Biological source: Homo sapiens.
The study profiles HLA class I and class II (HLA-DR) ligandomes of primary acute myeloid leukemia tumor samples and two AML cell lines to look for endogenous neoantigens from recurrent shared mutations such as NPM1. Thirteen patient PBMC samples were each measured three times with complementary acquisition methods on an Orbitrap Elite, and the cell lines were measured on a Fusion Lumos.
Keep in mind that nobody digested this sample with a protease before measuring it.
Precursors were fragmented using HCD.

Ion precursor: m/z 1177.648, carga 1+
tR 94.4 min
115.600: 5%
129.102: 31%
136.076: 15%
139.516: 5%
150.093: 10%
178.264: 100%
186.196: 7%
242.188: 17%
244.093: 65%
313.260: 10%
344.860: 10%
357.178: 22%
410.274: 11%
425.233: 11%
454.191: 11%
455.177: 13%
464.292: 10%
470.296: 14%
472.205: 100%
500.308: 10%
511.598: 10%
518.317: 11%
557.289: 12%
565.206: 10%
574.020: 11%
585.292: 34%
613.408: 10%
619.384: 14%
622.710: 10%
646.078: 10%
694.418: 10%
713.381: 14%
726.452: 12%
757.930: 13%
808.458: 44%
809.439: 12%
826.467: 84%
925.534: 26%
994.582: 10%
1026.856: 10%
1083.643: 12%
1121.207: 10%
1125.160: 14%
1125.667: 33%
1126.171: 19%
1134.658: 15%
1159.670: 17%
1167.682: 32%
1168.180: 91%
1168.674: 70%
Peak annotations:
| m/z | ion |
|---|---|
| 244.093 | b2 |
| 357.178 | b3 |
| 472.205 | b4 |
| 585.292 | b5 |
| 713.381 | b6 |
| 826.467 | b7 |
| 925.534 | b8 |
| 808.458 | b7-H2O |
| 809.439 | b7-NH3 |
| 557.289 | a5 |
| 470.296 | int(LDLK) |
Best hit: NELDLKLVSF
Posterior probability: 99%
Runners-up: none found
Formula: C54H88N12O17
Calculated mass: 1176.6390 Da
Share of listed intensity explained: 37%
Bonds covered: 7 of 9
Measured neutral mass: 1176.641 Da
Order taken from the database: N1-E2, S9-F10